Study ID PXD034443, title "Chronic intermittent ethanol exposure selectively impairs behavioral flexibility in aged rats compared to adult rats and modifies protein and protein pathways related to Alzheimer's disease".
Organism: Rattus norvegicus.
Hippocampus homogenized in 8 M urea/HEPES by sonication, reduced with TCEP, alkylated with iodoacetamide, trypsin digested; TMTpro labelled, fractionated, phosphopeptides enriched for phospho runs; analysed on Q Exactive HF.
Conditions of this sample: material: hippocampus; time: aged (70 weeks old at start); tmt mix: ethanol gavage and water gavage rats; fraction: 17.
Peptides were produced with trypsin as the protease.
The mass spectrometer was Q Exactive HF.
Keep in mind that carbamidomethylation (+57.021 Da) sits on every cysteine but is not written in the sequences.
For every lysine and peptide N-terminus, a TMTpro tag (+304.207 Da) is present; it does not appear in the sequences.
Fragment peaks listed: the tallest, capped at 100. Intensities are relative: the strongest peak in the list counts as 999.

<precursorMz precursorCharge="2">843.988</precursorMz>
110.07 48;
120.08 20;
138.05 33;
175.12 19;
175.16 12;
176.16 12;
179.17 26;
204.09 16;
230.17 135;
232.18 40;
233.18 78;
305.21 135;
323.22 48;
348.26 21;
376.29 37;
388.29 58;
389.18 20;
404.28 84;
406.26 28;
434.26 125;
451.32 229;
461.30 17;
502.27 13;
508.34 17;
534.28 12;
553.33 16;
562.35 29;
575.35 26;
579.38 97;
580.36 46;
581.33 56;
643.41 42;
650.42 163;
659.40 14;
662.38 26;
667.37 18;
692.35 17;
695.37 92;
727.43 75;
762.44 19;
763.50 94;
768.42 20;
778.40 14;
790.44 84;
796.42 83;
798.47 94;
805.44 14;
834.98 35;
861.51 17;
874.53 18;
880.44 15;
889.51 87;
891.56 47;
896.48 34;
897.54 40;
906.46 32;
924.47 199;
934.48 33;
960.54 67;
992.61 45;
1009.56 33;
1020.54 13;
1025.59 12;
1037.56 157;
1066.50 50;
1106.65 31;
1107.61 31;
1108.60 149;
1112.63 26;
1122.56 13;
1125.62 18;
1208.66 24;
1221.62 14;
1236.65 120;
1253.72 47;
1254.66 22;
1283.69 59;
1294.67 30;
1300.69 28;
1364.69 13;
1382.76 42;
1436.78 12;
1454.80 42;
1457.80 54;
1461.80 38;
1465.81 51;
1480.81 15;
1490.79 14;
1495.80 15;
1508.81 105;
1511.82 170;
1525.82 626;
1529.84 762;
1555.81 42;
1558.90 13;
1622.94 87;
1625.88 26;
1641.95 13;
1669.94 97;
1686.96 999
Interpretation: EFNTQLAQK
Assignment confidence: almost certain, 99%
Competing matches: n/a
Modifications: only the fixed ones | Elemental formula: C63[13C]14H125N15[15N]4O22 | Bonds covered: 8 of 8 | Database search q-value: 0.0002 | Protein: Golgin subfamily A member 4 (Golga4, Q5U4E6) | Protein positions: 2032-2040 | Taxon: Rattus norvegicus | Measured neutral mass: 1685.961 Da
Ions assigned: 1686.96 is p; 451.32 is y1; 924.47 is b5; 650.42 is y3; 1037.56 is b6; 1108.60 is b7; 305.21 is cleaved tag; 434.26 is b1; 1236.65 is b8; 579.38 is y2; 763.50 is y4; 695.37 is b3; 796.42 is b4; 581.33 is b2; 891.56 is y5; 1253.72 is y8; 992.61 is y6; 834.98 is p-H2O^2; 896.48 is a5; 1009.56 is a6; 906.46 is b5-H2O; 1106.65 is y7; 562.35 is y2-NH3; 406.26 is a1; 1208.66 is a8; 120.08 is imm(F); 768.42 is a4; 667.37 is a3; 874.53 is y5-NH3; 553.33 is a2; 778.40 is b4-H2O; 1020.54 is b6-NH3